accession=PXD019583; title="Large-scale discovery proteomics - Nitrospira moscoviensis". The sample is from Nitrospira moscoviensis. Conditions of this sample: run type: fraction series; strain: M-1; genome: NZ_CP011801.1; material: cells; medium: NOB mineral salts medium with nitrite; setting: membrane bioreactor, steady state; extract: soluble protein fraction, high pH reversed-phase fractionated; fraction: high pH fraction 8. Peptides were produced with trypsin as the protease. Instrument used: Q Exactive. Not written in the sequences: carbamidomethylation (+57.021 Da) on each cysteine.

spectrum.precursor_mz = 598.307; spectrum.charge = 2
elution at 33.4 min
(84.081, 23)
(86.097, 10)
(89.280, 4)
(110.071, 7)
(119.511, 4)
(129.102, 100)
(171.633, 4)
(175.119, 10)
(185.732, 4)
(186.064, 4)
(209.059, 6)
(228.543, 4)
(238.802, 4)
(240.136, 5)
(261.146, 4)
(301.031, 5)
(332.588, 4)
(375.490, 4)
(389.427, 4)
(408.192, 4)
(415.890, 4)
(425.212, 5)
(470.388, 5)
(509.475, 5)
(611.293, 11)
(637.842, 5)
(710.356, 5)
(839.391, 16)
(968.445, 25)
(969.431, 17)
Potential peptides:
* VKEEVWSYR [98%]
Calculated mass: 1194.6033 Da | Share of listed intensity explained: 32% | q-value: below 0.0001 | Protein's organism: Nitrospira moscoviensis | Neutral mass: 1194.599 Da | Order not fixed by the main ion series: V1-K2, S7-Y8
What each peak is:
  84.081 immonium K-NH3
  175.119 y1
  408.192 y3-NH3
  425.212 y3
  611.293 y4
  710.356 y5
  839.391 y6
  968.445 y7